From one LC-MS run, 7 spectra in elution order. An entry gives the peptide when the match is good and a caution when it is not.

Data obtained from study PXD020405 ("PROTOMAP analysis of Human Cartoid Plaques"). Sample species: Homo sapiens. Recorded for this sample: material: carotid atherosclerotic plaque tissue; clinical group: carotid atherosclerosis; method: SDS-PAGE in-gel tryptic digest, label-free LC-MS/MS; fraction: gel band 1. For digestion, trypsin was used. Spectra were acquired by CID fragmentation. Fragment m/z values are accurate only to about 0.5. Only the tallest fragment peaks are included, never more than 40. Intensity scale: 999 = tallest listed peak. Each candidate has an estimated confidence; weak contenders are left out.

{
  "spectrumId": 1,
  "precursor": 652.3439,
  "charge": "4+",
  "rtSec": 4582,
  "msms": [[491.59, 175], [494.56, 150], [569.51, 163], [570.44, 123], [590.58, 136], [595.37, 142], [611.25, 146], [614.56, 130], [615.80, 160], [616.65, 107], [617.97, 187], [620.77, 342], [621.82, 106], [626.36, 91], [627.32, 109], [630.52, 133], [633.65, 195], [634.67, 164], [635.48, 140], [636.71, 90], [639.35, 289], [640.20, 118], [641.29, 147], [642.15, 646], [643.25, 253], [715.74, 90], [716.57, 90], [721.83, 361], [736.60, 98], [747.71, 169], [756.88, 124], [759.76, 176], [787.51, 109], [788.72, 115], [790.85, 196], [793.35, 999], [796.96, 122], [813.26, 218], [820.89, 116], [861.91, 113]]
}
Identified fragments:
y19^3: 721.83
b16^3: 620.77
Leading candidate: TQTIHSTYSHQQVIPHVYPVAAK with an M+1 precursor
How sure: outside chance
Could also be: TQ[+0.9840]TIHSTYSHQQVIPHVYPVAAK, outside chance; TQTIHSTYSHQ[+0.9840]QVIPHVYPVAAK, outside chance

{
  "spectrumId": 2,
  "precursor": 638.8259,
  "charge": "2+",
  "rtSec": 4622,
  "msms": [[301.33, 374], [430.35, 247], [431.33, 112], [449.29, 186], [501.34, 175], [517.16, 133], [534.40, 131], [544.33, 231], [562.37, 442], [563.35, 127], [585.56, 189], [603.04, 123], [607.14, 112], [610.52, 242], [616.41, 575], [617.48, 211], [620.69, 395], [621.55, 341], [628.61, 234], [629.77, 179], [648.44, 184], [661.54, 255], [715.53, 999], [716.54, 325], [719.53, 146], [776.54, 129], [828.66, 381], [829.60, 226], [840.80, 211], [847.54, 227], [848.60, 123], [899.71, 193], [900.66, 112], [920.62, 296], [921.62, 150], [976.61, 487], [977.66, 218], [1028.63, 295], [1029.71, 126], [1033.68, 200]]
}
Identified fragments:
y3: 430.35
y4: 501.34
y5: 616.41
y6: 715.53
y7: 828.66
y8: 899.71
y9: 1028.63
b4: 449.29
b5: 562.37
b6: 661.54
b7: 776.54
b8: 847.54
b9: 1033.68
b5-H2O: 544.33
a5: 534.40
b5 13C: 563.35
y5 13C: 617.48
y6 13C: 716.54
y7 13C: 829.60
b8 13C: 848.60
y8 13C: 900.66
y9 13C: 1029.71
Leading candidate: FTEAIVDAE[+57.0215]PK
How sure: outside chance
Could also be: FTEAIVDAEPK[+57.0215], outside chance

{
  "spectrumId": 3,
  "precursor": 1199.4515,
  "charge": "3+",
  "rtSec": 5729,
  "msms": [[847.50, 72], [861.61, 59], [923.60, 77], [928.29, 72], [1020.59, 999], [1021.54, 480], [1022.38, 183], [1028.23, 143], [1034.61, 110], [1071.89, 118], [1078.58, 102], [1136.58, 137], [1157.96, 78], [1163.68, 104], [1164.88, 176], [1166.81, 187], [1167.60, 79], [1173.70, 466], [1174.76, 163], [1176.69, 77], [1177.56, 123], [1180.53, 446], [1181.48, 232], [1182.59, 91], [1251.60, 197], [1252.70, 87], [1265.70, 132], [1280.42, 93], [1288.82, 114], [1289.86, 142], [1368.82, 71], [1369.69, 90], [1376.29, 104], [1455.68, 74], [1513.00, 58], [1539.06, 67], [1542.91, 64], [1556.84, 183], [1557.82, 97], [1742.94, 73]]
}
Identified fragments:
y8: 923.60
y9: 1020.59
y10: 1180.53
y16^2: 928.29
y19^2: 1071.89
y23^2: 1288.82
y24^2: 1368.82
b9: 1136.58
b12: 1455.68
b13: 1556.84
b15: 1742.94
y21^2 or b20^2: 1173.70
y11 or b10: 1251.60
y10 13C: 1181.48
b13 13C: 1557.82
Leading candidate: C[+57.0215]IDGQC[+71.0371]IC[+57.0215]DDGFTGEDC[+57.0215]SQLAC[+57.0215]PSDC[+57.0215]NDQGK
How sure: outside chance

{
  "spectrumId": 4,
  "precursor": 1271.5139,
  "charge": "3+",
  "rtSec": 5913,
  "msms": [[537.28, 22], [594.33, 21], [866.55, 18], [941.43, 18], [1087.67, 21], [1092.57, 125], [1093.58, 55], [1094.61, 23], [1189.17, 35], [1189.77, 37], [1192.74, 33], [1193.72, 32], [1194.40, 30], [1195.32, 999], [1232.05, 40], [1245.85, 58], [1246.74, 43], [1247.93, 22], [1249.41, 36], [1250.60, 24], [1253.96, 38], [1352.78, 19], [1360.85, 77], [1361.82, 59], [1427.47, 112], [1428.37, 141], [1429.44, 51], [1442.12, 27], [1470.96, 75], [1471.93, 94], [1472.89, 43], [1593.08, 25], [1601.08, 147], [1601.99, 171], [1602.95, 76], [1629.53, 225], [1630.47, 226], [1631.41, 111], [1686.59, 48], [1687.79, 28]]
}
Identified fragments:
y7: 866.55
y9: 1092.57
y21^2: 1249.41
y24^2: 1427.47
y25^2: 1470.96
y27^2: 1601.08
y28^2: 1629.53
b5-H2O: 537.28
b6-H2O: 594.33
b9-H2O: 941.43
y9 13C: 1093.58
Leading candidate: ETPNLGPYSPC[+57.0215]VLC[+57.0215]AC[+57.0215]N[+0.9840]GHSETC[+57.0215]DPETGVC[+57.0215]NC[+57.0215]R
How sure: probable

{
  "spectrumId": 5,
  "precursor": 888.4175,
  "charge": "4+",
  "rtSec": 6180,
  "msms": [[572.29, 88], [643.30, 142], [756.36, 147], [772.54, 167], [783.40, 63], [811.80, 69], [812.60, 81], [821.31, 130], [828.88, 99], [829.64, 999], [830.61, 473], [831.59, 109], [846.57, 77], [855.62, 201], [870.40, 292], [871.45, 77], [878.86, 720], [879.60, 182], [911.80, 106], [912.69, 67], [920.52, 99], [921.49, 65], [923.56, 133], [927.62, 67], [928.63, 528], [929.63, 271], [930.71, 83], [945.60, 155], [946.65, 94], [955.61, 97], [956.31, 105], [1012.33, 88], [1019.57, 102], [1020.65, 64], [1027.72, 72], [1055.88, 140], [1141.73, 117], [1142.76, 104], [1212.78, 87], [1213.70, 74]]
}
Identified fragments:
y15^2: 811.80
y16^2: 855.62
y18^2: 955.61
y19^2: 1012.33
y20^2: 1055.88
y26^3: 923.56
b6: 783.40
b7: 870.40
b14^2: 821.31
y16-H2O^2: 846.57
b7 13C: 871.45
Leading candidate: DRWPEVSPEDTQ[+0.9840]SLSLSEESPSKETSLDVSSK
How sure: uncertain
Could also be: DRWPEVSPEDTQSLSLSEESPSKETSLDVSSK with an M+1 precursor, outside chance

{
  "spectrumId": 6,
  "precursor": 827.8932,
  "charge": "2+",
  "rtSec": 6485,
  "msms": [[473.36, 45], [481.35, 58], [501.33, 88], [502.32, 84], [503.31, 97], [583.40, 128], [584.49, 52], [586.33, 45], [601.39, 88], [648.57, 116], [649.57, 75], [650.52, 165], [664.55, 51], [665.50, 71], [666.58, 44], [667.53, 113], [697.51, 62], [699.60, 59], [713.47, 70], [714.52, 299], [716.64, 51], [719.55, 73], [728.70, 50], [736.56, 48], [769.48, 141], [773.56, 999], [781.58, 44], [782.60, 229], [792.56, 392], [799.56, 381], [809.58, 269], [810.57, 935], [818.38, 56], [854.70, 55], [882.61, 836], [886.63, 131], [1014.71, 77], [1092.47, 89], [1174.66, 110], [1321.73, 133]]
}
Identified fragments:
y7: 773.56
y8: 886.63
y9: 1014.71
y10: 1174.66
y11: 1321.73
b3: 481.35
b5: 769.48
b6: 882.61
Leading candidate: [+57.0215]-IYFC[+57.0215]QIPC[+57.0215]LNGGR
How sure: uncertain

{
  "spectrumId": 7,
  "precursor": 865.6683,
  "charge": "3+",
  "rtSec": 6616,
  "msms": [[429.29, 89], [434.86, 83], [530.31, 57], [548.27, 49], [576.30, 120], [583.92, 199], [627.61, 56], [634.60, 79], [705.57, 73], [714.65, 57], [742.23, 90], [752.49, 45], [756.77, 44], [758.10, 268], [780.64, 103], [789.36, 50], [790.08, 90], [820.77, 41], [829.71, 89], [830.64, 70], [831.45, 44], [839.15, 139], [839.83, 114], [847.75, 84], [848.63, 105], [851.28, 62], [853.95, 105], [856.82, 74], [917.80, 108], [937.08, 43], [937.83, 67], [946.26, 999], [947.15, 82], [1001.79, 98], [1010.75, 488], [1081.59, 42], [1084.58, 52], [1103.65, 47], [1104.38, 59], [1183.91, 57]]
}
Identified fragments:
y7^2: 434.86
y10^2: 583.92
y11^2: 634.60
y12^2: 714.65
y13^2: 758.10
y16^2: 917.80
y17^2: 946.26
y18^2: 1010.75
y20^3: 742.23
y21^3: 780.64
b4: 429.29
b5: 576.30
b10: 1081.59
y17-H2O^2: 937.08
y18-H2O^2: 1001.79
y20-H2O^2: 1103.65
Leading candidate: C[+39.9949]LDGFEGDGFSC[+57.0215]TPSNPC[+57.0215]SHPDR
How sure: outside chance